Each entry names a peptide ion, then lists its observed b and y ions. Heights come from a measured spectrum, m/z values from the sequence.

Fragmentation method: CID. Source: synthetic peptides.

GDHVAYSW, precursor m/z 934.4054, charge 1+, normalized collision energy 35
292.129 8 y2+
310.115 8 b3+
409.183 20 b4+
455.193 2 y3+
480.220 34 b5+
526.230 2 y4+
625.298 13 y5+
643.283 100 b6+
730.315 82 b7+
762.357 16 y6+
877.384 1 y7+

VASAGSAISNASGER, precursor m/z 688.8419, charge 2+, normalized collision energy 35
258.145 3 b3+
304.162 1 y2+
329.182 3 b4+
361.183 17 y3+
386.203 3 b5+
417.209 1 y8++
448.215 25 y4+
452.728 1 y9++
473.235 4 b6+
496.244 1 y10++
519.252 13 y5+
524.755 2 y11++
544.273 18 b7+
560.273 6 y12++
603.789 37 y13++
633.295 29 y6+
639.308 29 y14++
657.357 84 b8+
720.327 100 y7+
744.389 6 b9+
833.411 65 y8+
858.432 4 b10+
904.448 28 y9+
929.469 9 b11+
991.480 17 y10+
1016.501 8 b12+
1048.502 28 y11+
1073.522 1 b13+
1119.539 5 y12+
1202.565 4 b14+
1206.571 5 y13+
1277.608 1 y14+

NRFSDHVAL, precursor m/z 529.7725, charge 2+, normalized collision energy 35
203.139 2 y2+
220.137 1 y4++
253.130 1 b4++
271.151 2 b2+
302.207 2 y3+
321.166 1 y6++
379.172 62 b6++
418.220 1 b3+
428.707 100 b7++
439.266 3 y4+
464.225 86 b8++
472.751 11 y8++
505.252 2 b4+
554.293 1 y5+
620.279 7 b5+
641.325 1 y6+
757.338 22 b6+
788.394 1 y7+
856.406 5 b7+
927.443 1 b8+
944.495 1 y8+

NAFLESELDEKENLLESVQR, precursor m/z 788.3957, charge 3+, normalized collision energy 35
245.143 1 y4++
303.178 5 y2+
333.156 20 b3+
366.206 1 y6++
402.246 7 y3+
422.748 2 y7++
446.240 8 b4+
479.769 1 y8++
489.278 34 y4+
544.291 2 y9++
575.282 10 b5+
608.338 7 y10++
618.321 63 y5+
638.806 4 b11++
662.314 4 b6+
672.859 14 y11++
703.328 16 b12++
730.373 16 y12++
731.405 64 y6+
760.349 43 b13++
791.357 1 b7+
816.891 84 b14++
844.489 10 y7+
851.436 13 y14++
873.433 35 b15++
894.952 37 y15++
904.441 8 b8+
937.955 32 b16++
958.532 7 y8+
959.474 67 y16++
981.471 13 b17++
1016.016 96 y17++
1019.468 8 b9+
1087.574 4 y9+
1089.550 100 y18++
1095.034 22 b19++
1125.068 1 y19++
1148.511 8 b10+
1215.669 1 y10+
1276.606 2 b11+
1344.712 1 y11+
1405.648 1 b12+
1459.739 1 y12+
1519.691 1 b13+
1572.823 1 y13+
1632.775 1 b14+

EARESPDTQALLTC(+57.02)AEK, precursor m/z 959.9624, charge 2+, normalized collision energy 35
276.155 1 y2+
347.193 6 y3+
357.188 5 b3+
443.699 2 b8++
453.242 1 y8++
486.231 5 b4+
507.223 20 y4+
517.271 2 y9++
543.247 9 b10++
573.263 11 b5+
599.789 9 b11++
608.271 46 y5+
625.308 1 y11++
656.331 11 b12++
670.315 3 b6+
673.835 2 y12++
706.854 3 b13++
717.351 3 y13++
721.355 42 y6+
781.872 2 y14++
785.342 100 b7+
822.388 4 b15++
834.439 19 y7+
859.923 5 y15++
886.390 14 b8+
895.441 71 y16++
905.476 21 y8+
1014.449 14 b9+
1033.535 7 y9+
1085.486 21 b10+
1134.582 81 y10+
1198.570 48 b11+
1249.609 3 y11+
1311.654 55 b12+
1346.662 16 y12+
1412.702 22 b13+
1433.694 8 y13+
1562.737 4 y14+
1572.732 6 b14+
1643.769 9 b15+
1772.812 8 b16+
1789.875 1 y16+

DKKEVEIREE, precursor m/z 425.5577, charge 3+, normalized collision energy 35
122.568 1 b2++
148.060 4 y1+
186.616 1 b3++
217.106 1 y3++
244.129 3 b2+
251.137 2 b4++
277.103 1 y2+
300.671 8 b5++
365.193 7 b6++
372.224 4 b3+
387.703 100 y6++
421.735 1 b7++
433.204 28 y3+
452.225 1 y7++
499.785 5 b8++
501.267 7 b4+
546.288 73 y4+
564.306 18 b9++
580.320 8 y9++
600.335 4 b5+
675.331 32 y5+
729.378 3 b6+
774.399 4 y6+
842.462 1 b7+
903.442 2 y7+
998.563 1 b8+
1031.537 1 y8+

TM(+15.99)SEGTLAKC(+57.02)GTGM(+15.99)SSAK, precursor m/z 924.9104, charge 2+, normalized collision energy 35
305.182 2 y3+
336.122 7 b3+
392.214 17 y4+
457.689 2 y9++
465.165 10 b4+
468.229 8 b9++
539.249 11 y5+
548.244 16 b10++
596.271 20 y6+
623.234 11 b6+
627.279 6 b12++
664.321 4 y13++
692.832 32 y14++
697.319 18 y7+
736.318 13 b7+
754.340 68 y8+
757.353 11 y15++
772.823 7 b15++
800.869 53 y16++
807.355 24 b8+
816.339 13 b16++
851.858 29 b17++
874.387 40 y17++
914.371 71 y9+
935.450 8 b9+
1042.466 100 y10+
1095.481 15 b10+
1113.503 100 y11+
1152.502 13 b11+
1226.587 46 y12+
1253.550 2 b12+
1327.634 13 y13+
1384.656 48 y14+
1457.607 11 b14+
1513.698 9 y15+
1544.639 4 b15+
1600.731 8 y16+
1631.671 7 b16+

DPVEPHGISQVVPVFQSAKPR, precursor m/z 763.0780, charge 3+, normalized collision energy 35
213.087 1 b2+
236.156 1 y4++
272.172 5 y2+
279.672 1 y5++
312.155 7 b3+
338.158 1 b6++
366.669 1 b7++
400.267 4 y3+
417.235 4 y7++
423.211 5 b8++
441.198 21 b4+
466.727 2 b9++
466.769 2 y8++
471.304 5 y4+
515.296 69 y9++
530.757 11 b10++
538.251 3 b5+
558.336 14 y5+
564.830 13 y10++
580.291 40 b11++
614.364 3 y11++
629.825 23 b12++
675.310 5 b6+
678.351 4 b13++
678.393 4 y12++
686.394 9 y6+
721.909 11 y13++
732.331 6 b7+
778.451 2 y14++
833.463 13 y7+
845.415 7 b8+
865.449 3 b16++
875.492 8 y16++
908.965 2 b17++
932.447 5 b9+
932.531 5 y8+
944.484 4 b18++
1008.531 2 b19++
1029.584 100 y9+
1038.073 7 y19++
1057.057 3 b20++
1060.506 5 b10+
1128.652 7 y10+
1159.574 11 b11+
1227.721 2 y11+
1258.643 21 b12+
1355.695 1 b13+
1355.779 1 y12+
1442.811 1 y13+
1454.764 1 b14+
1601.832 1 b15+
1612.917 1 y15+

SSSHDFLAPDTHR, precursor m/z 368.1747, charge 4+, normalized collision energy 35
156.593 12 y2++
175.071 30 b2+
175.119 30 y1+
176.756 2 y4+++
200.085 1 b4++
207.116 100 y3++
209.107 1 y5+++
232.786 2 y6+++
257.598 5 b5++
262.103 1 b3+
264.630 2 y4++
270.480 5 y7+++
312.178 8 y2+
313.156 66 y5++
319.503 6 y8+++
331.132 4 b6++
348.675 56 y6++
357.845 11 y9+++
387.674 4 b7++
399.162 2 b4+
403.532 6 y10+++
405.217 21 y7++
413.226 5 y3+
423.193 9 b8++
461.553 80 y12+++
478.751 13 y8++
514.189 3 b5+
528.253 5 y4+
529.233 8 b10++
536.265 9 y9++
604.794 1 y10++
625.305 19 y5+
648.286 1 b12++
648.310 1 y11++
661.258 3 b6+
696.342 1 y6+
774.342 5 b7+
809.426 8 y7+
845.379 20 b8+

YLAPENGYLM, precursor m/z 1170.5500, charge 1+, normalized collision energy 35
348.192 1 b3+
426.206 1 y3+
483.227 1 y4+
574.287 2 b5+
597.270 2 y5+
688.330 3 b6+
726.313 1 y6+
745.352 6 b7+
823.365 100 y7+
894.403 34 y8+
908.415 17 b8+
1007.487 1 y9+
1021.499 25 b9+

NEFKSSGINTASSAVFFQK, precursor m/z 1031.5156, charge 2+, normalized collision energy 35
391.161 9 b3+
422.240 7 y3+
489.238 1 b9++
492.761 1 y9++
519.256 2 b4+
543.285 1 y10++
569.308 18 y4+
575.280 1 b11++
600.306 1 y11++
606.288 4 b5+
668.377 7 y5+
685.359 1 y13++
693.320 3 b6+
697.831 1 b14++
739.414 5 y6+
747.365 1 b15++
750.342 1 b7+
772.391 32 y15++
820.899 1 b16++
826.446 8 y7+
836.439 13 y16++
863.426 6 b8+
894.434 2 b17++
909.973 40 y17++
913.478 16 y8+
958.463 3 b18++
974.494 100 y18++
977.469 6 b9+
984.515 10 y9+
1078.516 3 b10+
1085.563 11 y10+
1149.553 6 b11+
1199.605 28 y11+
1236.585 3 b12+
1312.690 5 y12+
1323.618 2 b13+
1369.711 15 y13+
1394.655 4 b14+
1456.743 17 y14+
1493.723 12 b15+
1543.775 30 y15+
1640.792 7 b16+
1671.870 4 y16+
1787.860 4 b17+
1818.938 1 y17+

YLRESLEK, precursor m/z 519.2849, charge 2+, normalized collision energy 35
147.113 2 y1+
276.155 5 y2+
277.155 2 b2+
303.161 1 y5++
325.169 1 b5++
381.211 2 y6++
389.239 2 y3+
433.256 4 b3+
437.753 3 y7++
446.232 2 b7++
476.271 10 y4+
562.298 13 b4+
605.314 5 y5+
649.330 6 b5+
761.415 9 y6+
762.414 39 b6+
874.499 3 y7+
891.457 100 b7+

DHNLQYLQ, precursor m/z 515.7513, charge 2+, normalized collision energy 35
147.076 6 y1+
253.093 1 b2+
260.160 18 y2+
367.136 1 b3+
386.175 4 b6++
423.224 23 y3+
442.717 21 b7++
458.238 5 y7++
480.220 7 b4+
551.282 4 y4+
608.279 32 b5+
664.366 1 y5+
771.342 37 b6+
778.409 1 y6+
884.426 100 b7+
915.468 1 y7+